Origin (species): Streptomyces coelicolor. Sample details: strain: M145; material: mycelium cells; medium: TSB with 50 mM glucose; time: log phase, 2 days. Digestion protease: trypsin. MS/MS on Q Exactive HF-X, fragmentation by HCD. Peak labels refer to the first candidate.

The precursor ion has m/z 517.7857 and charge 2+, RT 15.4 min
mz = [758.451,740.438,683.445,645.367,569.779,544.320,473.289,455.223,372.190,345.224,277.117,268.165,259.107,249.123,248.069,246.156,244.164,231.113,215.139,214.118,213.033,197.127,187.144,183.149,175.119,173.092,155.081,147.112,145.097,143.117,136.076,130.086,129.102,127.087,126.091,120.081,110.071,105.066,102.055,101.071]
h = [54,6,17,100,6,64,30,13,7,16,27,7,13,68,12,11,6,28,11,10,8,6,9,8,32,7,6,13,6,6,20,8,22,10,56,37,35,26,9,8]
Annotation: 645.367 y6, 249.123 a2, 544.320 y5, 758.451 y7, 120.081 immonium F, 175.119 y1, 277.117 b2, 345.224 y3, 259.107 b2-H2O, 215.139 int(LT), 246.156 y2, 187.144 int(LT-CO), 102.055 a1, 101.071 immonium Q, 372.190 b3-H2O, 173.092 int(TA), 197.127 int(LT-H2O), 740.438 y7-H2O, 155.081 int(TA-H2O), 145.097 int(TA-CO)
Sequence: EFLTAQVAR - high
Molecular formula: C46H75N13O14 | Precursor mass error: +1.2 ppm | Backbone bonds with an ion: 6 of 8 | Precursor neutral mass: 1033.557 Da